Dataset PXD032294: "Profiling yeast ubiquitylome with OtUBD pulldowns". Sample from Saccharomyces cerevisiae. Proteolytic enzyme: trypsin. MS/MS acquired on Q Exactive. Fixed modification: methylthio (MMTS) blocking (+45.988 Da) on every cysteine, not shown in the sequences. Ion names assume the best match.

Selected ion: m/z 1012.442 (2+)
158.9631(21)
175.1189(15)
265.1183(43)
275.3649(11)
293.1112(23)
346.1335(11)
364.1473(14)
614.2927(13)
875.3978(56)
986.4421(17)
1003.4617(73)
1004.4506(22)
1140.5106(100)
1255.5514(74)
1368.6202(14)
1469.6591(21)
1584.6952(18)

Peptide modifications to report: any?
Nope.

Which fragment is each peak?
175.1189	y1+ +R
614.2927	y4+ +FYE
875.3978	y7+ +GGF
1003.4617	y8+ +Q
1140.5106	y9+ +H
1255.5514	y10+ +D
1368.6202	y11+ +L
1469.6591	y12+ +T
1584.6952	y13+ +D
293.1112	b2+ +EY
986.4421	y8-NH3+
265.1183	a2+
364.1473	int FDT

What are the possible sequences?
* EYFDTLDHQGGFFYER (confidence 99%)

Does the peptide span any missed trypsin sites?
There are none.

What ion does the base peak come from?
For m/z 1140.5106, the assignment is y9+: the last 9 residues (HQGGFFYER), charge 1+.